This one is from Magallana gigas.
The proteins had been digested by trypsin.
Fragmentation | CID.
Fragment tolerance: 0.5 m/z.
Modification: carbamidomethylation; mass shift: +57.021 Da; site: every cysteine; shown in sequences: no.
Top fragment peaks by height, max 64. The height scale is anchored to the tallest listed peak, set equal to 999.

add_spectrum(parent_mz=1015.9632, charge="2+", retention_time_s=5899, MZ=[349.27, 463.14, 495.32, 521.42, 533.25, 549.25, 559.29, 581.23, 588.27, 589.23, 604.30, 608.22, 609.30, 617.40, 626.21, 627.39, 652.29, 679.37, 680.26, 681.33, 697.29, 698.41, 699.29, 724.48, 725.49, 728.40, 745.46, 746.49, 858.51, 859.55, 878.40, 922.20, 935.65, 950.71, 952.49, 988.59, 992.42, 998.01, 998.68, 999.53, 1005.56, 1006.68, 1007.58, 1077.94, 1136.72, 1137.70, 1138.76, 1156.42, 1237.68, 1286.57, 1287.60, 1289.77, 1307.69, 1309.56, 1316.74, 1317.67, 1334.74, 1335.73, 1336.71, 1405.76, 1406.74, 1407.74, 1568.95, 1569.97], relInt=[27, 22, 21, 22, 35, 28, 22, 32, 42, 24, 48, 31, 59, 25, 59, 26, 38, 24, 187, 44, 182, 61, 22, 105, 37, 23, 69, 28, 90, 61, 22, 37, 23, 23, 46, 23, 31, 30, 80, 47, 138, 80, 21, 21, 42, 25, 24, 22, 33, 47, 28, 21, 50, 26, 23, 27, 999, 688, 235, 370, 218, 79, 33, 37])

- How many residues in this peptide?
  18 amino acid residues.

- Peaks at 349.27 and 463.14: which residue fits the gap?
  Peak-to-peak difference 113.87; matches asparagine (N), residue mass 114.04.

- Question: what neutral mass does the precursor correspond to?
  2029.912 Da, calculated as (m/z − 1.00728) × 2.

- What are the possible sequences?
  MGCNYAPTMFIQQEAAAK (0.99)

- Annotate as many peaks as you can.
  349.27: b3 | 463.14: b4 | 608.22: b5-18 | 609.30: b5-17 | 617.40: y6 | 626.21: b5 | 627.39: b5 iso1 | 679.37: b6-18 | 680.26: b6-17 | 681.33: b6-17 iso1 | 697.29: b6 | 698.41: b6 iso1 | 728.40: y7-17 | 745.46: y7 | 746.49: y7 iso1 | 858.51: y8 | 859.55: y8 iso1 | 878.40: b8-17 | 988.59: y9-17 | 1005.56: y9 | 1006.68: y9 iso1 | 1136.72: y10 | 1137.70: y10 iso1 | 1156.42: b10-17 | 1237.68: y11 | 1286.57: b11 | 1287.60: b11 iso1 | 1316.74: y12-18 | 1317.67: y12-17 | 1334.74: y12 | 1335.73: y12 iso1 | 1405.76: y13 | 1406.74: y13 iso1 | 1568.95: y14 | 1569.97: y14 iso1